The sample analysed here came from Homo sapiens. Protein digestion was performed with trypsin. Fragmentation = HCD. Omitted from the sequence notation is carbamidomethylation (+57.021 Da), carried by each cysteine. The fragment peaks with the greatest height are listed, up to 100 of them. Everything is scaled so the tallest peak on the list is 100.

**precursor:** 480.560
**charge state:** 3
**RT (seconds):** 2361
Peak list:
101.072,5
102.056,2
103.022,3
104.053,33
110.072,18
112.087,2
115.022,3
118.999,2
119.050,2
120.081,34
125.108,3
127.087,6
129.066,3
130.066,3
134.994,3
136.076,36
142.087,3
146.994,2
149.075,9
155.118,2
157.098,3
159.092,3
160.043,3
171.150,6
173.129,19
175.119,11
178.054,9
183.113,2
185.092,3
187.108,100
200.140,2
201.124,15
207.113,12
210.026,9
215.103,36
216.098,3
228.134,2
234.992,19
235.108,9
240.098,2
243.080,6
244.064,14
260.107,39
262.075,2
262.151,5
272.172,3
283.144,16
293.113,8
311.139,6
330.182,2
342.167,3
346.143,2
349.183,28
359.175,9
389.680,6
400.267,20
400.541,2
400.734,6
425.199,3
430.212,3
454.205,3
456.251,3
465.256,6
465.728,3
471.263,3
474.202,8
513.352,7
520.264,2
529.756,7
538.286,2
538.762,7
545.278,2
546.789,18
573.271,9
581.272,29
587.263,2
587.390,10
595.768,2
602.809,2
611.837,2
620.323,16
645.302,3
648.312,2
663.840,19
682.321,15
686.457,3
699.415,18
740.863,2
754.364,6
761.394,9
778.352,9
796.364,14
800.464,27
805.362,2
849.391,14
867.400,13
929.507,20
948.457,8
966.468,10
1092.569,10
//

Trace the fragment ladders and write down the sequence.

At charge 3+, a precursor m/z of 480.560 gives a neutral mass of 1438.658 Da.

y-ion series, C-terminus onward, starting at 19.018 (water plus a proton):
y1 175.119: +156.101 = R
y2 262.151: +87.032 = S
y3 349.183: +87.032 = S
y5 581.272: +232.089 = possibly M + T (order not shown)
y6 682.321: +101.049 = T
y7 796.364: +114.043 = N
y8 867.400: +71.036 = A
y9 966.468: +99.068 = V
How far from the last y ion to MH+? 473.20 = a gap (residues unknown)

b series read N-terminus first; origin at a proton (1.007):
b2 215.103: +214.096 = possibly D + V (order not shown)
b3 346.143: +131.040 = M
b4 474.202: +128.059 = Q
b5 573.271: +99.069 = V

Combined: [214.096]MQVANT[232.089]SSR. These steps give only the mass of each gap.

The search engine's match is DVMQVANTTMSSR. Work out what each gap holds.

DV weighs 214.095, for the gap of 214.096.
TM weighs 232.088, for the gap of 232.089.
Its calculated mass is 1438.654 Da, and the precursor gives 1438.658.

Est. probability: 0.99
Labelled peaks: imm. Q 101.072 | imm. M 104.053 | imm. R-17 112.087 | y1 175.119 | a2 187.108 | b2 215.103 | y2 262.151 | b3 346.143 | y3 349.183 | int. VMQ 359.175 | y7-18^2+ 389.680 | y8-18^2+ 425.199 | int. MQVA 430.212 | b4 474.202 | y10-18^2+ 538.762 | a5 545.278 | b5 573.271 | y5 581.272 | y6 682.321 | y7-18 778.352 | y7 796.364 | y8-18 849.391 | y8 867.400 | y9-18 948.457 | y9 966.468